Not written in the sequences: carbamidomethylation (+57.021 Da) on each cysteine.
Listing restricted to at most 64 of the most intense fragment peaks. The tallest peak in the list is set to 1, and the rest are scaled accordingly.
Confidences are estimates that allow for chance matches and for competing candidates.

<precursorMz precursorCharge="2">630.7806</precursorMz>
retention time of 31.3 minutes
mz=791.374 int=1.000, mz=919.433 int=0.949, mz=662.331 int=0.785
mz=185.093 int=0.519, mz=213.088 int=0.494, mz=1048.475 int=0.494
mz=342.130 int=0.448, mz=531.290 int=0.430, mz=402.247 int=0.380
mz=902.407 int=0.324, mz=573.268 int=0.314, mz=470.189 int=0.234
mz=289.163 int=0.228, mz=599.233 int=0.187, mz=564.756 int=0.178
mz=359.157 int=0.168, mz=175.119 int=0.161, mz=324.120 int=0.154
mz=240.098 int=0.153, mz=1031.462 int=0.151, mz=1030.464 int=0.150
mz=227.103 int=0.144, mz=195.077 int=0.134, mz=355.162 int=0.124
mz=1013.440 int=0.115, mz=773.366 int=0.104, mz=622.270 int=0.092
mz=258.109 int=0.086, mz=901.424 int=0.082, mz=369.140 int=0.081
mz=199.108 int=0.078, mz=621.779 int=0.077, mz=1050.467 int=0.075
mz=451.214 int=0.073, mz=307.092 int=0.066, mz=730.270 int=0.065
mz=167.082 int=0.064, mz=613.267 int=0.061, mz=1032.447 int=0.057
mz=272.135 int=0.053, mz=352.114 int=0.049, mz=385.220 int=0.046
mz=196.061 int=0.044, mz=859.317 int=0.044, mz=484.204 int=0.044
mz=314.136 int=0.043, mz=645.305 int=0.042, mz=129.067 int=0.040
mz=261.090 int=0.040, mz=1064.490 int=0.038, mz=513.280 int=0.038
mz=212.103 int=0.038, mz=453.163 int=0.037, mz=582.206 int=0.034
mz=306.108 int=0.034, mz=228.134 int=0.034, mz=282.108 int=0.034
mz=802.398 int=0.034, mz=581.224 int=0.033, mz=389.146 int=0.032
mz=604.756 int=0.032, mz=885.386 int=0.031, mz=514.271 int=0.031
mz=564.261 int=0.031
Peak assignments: 175.119 (y1+); 185.093 (a2+); 195.077 (b2-H2O+); 199.108 (int PE-CO); 213.088 (b2+); 227.103 (int PE); 228.134 (int LN); 240.098 (int EQ-H2O); 258.109 (int EQ); 261.090 (int Q(deam)M); 272.135 (y2-NH3+); 289.163 (y2+); 314.136 (a3+); 324.120 (b3-H2O+); 342.130 (b3+); 355.162 (int PEQ); 385.220 (y3-NH3+); 402.247 (y3+); 451.214 (y7-H2O++); 453.163 (b4-NH3+); 470.189 (b4+); 484.204 (int PEQQ(deam)); 513.280 (y4-H2O+); 531.290 (y4+); 564.261 (y9-H2O++); 564.756 (y9-NH3++); 573.268 (y9++); 581.224 (b5-H2O+); 582.206 (b5-NH3+); 599.233 (b5+); 621.779 (p-H2O++); 622.270 (p-NH3++); 645.305 (y5-NH3+); 662.331 (y5+); 730.270 (b6+); 773.366 (y6-H2O+); 791.374 (y6+); 859.317 (b7+); 901.424 (y7-H2O+); 902.407 (y7-NH3+); 919.433 (y7+); 1030.464 (y8-H2O+); 1031.462 (y8-H2O+ M+1); 1048.475 (y8+)
Sequences that fit: {"DPEQQ(deam)MELNR": "99%"}
Modifications: deamidation on Q5
Protein: Low-density lipoprotein receptor class A domain-containing protein 4 (LDLRAD4, O15165)
Protein positions: 193-202
Species: Homo sapiens
Measured neutral mass: 1259.547 Da

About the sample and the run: The sample comes from Homo sapiens. Cleavage enzyme: trypsin. Note that fragmentation was by HCD.